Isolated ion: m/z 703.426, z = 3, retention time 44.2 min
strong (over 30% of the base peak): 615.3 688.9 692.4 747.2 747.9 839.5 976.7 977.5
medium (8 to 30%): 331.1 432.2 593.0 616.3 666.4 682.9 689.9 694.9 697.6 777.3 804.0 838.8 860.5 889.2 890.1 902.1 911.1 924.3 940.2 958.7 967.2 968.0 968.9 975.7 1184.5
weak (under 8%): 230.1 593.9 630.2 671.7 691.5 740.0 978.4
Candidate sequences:
1) (+229.16)-TTPTFFPK(+229.16)DILTLR, very high, 99%
Modifications: a TMT 6/10/11-plex tag on the N-terminus and a TMT 6/10/11-plex tag on K8
Chemical formula: C94[13C]8H164N20[15N]2O25
Bond coverage: 10 of 13
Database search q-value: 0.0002
Protein match: Lysosomal alpha-glucosidase (GAA, P10253)
Organism: Homo sapiens
Measured neutral mass: 2107.256 Da
Explained peaks:
331.1,b1
432.2,b2
593.0,y8++
615.3,y5
616.3,y5 iso1
630.2,b4
666.4,y9++
697.6,parent-H2O+++
740.0,y10++
747.9,b9++
777.3,b5
804.0,b10++
838.8,y12++
860.5,b11++
902.1,b12-H2O++
911.1,b12++
924.3,b6
958.7,b13-H2O++
968.0,b13++
1184.5,y8

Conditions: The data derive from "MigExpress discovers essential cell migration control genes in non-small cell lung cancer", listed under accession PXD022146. The sample is from Homo sapiens. Proteomes of 54 non-small cell lung cancer cell lines, classed by measured migration speed, were profiled to find genes whose expression differs between fast- and slow-migrating cells. Cell lines were multiplexed with TMT10plex together with a pooled reference, and each plex was fractionated before LC-MS. Sample details: material: cultured cells (cell lysate); medium: RPMI with 10% FBS. Protease for the digest: trypsin. Acquisition: CID on Orbitrap Fusion Lumos. Fragment tolerance: 0.5 m/z.